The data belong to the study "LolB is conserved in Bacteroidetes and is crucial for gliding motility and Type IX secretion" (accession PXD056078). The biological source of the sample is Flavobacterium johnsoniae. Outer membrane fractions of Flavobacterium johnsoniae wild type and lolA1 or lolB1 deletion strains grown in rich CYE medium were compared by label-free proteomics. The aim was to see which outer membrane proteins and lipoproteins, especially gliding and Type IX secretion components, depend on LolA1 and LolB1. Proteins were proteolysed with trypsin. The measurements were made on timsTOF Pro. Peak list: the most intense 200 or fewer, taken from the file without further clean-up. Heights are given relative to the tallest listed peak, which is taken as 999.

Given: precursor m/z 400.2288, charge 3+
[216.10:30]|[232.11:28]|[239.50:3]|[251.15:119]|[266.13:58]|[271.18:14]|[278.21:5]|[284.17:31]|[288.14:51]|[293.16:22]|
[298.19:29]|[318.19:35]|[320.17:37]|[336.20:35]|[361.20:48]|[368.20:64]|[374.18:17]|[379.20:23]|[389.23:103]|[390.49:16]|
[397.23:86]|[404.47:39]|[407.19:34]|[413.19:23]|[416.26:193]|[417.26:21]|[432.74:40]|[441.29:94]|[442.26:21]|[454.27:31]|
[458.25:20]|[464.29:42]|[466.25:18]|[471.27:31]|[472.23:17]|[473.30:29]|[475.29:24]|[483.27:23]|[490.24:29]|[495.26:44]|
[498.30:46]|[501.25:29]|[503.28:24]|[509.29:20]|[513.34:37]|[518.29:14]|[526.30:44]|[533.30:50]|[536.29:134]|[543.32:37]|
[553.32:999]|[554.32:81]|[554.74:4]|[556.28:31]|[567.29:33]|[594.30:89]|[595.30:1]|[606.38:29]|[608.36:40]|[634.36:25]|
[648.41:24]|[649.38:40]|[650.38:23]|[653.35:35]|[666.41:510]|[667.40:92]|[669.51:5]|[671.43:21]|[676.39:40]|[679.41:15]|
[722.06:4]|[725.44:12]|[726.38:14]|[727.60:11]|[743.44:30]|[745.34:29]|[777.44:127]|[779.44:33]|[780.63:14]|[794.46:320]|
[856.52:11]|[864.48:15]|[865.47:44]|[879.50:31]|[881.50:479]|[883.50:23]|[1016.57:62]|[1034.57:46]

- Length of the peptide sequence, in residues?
  10 residues in total.

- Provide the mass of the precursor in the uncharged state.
  1197.665 Da, calculated as (m/z − 1.00728) × 3.

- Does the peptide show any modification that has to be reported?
  No modification to report.

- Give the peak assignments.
  553.32,y4+
666.41,y5+
881.50,y7+
794.46,y6+
416.26,y3+
536.29,y4-NH3+
777.44,y6-NH3+
389.23,y6-NH3++
554.32,y4+ iso1
1034.57,y9-NH3+
526.30,y9++
649.38,y5-NH3+
432.74,y7-NH3++
318.19,b3+
216.10,internal SQ
650.38,y5-NH3+ iso1
442.26,internal LSQL
864.48,y7-NH3+
271.18,y2-NH3+

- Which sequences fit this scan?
  FGLSQLHQLR - 99%

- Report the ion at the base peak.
  Ion y4+ is the peak at m/z 553.32: the last 4 residues (HQLR), charge 1+.